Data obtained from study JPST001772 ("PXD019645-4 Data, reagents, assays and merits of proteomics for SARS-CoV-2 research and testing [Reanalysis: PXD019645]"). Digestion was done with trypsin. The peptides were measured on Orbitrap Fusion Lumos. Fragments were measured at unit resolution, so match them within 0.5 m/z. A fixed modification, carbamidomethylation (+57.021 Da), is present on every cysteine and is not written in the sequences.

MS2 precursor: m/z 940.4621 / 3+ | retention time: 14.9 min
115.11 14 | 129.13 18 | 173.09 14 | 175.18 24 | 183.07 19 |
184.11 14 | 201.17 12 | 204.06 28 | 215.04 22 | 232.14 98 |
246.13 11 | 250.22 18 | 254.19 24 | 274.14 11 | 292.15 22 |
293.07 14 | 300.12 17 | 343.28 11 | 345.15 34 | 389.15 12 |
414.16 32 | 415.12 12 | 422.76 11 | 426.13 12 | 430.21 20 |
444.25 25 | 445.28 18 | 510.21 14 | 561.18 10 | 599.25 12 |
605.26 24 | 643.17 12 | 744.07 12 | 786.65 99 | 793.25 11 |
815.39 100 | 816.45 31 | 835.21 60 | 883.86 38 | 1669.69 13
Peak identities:
  175.18 y1+
  232.14 y2+
  605.26 y5+
  815.39 y7+
  744.07 y13++
  793.25 y14++
  422.76 b8++
  414.16 b4-H2O+
  204.06 a2+
  173.09 y3++ or b3++
  215.04 y2-NH3+ or b2-NH3+
  345.15 b3+ or y3+
  415.12 b4-H2O+ iso1
  816.45 y7+ iso1
Peptide matches:
#1 ACISIGNQNFEVKADDLEPIMELGR (good)
Mods: only the fixed ones
Elemental formula: C120H195N33O41S2
Theoretical neutral mass: 2818.3630 Da
Mass error: +0.5 ppm
Intensity explained: 45%
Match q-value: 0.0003
Order not shown by the fragments: A1-Q8, N9-E11, K13-E18, P19-I20, M21-L23